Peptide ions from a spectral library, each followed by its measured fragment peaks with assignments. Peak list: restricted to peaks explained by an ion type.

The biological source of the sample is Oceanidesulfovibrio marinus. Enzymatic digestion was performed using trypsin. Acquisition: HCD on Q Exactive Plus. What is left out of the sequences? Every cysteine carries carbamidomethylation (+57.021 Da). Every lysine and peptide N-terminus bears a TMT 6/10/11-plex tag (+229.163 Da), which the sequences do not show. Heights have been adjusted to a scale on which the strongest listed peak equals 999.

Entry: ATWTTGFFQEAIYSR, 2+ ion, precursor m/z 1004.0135
120.081	224	imm(F)
136.075	208	imm(Y)
175.119	487	y1
230.170	999	tag ion
273.212	238	a1
301.206	640	b1
374.259	114	a2
402.254	572	b2
408.187	146	y3-NH3
425.214	147	y3
560.342	109	a3
588.333	271	b3
609.332	245	y5
689.380	186	b4
790.426	116	b5
994.515	177	b7
995.005	251	precursor-H2O(2+)
1141.585	103	b8
1217.590	166	y10
1318.643	164	y11
1398.698	92	b10
1419.682	222	y12
1605.768	139	y13
1606.773	163	y13+i
1706.807	131	y14
1707.821	180	y14+i
Match probability: 0.99

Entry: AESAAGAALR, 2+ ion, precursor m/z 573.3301
112.087	64	imm(R-NH3)
157.134	63	internal AL-CO
158.093	187	y1-NH3
175.119	999	y1
185.129	48	internal AL
230.171	607	tag ion
271.177	217	y2-NH3
273.213	145	a1
301.208	247	b1
342.214	105	y3-NH3
402.256	78	a2
430.251	253	b2
487.301	60	y5
489.286	49	a3
517.279	60	b3
558.334	50	y6
564.324	118	precursor-H2O(2+)
588.322	98	b4
659.358	100	b5
716.381	274	b6
759.420	55	a7
787.417	304	b7
845.450	141	y9
858.456	339	b8
Match probability: 0.99